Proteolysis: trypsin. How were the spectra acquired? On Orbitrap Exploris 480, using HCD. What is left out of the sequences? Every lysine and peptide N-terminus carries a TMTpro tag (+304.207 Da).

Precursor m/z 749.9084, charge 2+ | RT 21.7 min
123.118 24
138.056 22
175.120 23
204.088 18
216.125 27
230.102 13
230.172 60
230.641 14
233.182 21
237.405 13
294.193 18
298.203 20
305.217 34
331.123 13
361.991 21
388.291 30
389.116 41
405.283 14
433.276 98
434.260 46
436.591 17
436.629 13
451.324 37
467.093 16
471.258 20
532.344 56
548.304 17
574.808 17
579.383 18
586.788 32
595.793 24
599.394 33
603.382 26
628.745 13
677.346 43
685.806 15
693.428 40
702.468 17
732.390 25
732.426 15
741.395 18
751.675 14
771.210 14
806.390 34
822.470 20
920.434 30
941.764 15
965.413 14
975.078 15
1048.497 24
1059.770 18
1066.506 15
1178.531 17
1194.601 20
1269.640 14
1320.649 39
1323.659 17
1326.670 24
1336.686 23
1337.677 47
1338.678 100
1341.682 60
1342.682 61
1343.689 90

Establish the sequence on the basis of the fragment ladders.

Converting the precursor at m/z 749.9084 (2+) to neutral mass gives 1497.802 Da.

y ladder as read from the C-terminus, with water plus a proton (19.018) as the base:
y1 451.324: +432.306 = K(+304.21)
y2 579.383: +128.059 = Q
y3 693.428: +114.045 = N
y4 822.470: +129.042 = E
The last y ion falls 676.34 short of MH+, which corresponds to a gap, left open

b ladder, read from the N-terminal end, beginning with a proton (1.007):
b1 434.260: +433.253 = E with the terminal +304.21
b2 548.304: +114.044 = N
b3 677.346: +129.042 = E
b4 806.390: +129.044 = E
b5 920.434: +114.044 = N
b6 1048.497: +128.063 = Q
Mass difference, last b ion to MH+ minus H2O: 432.30 = K(+304.21)

Result: ENEENQK, 1497.792 Da (calculated).

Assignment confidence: high
Interpreted peaks: 434.260 = b1, 677.346 = b3, 693.428 = y3, 451.324 = y1, 806.390 = b4, 305.217 = tag ion, 920.434 = b5, 1048.497 = b6, 822.470 = y4, 741.395 = parent-NH3^2+, 579.383 = y2, 548.304 = b2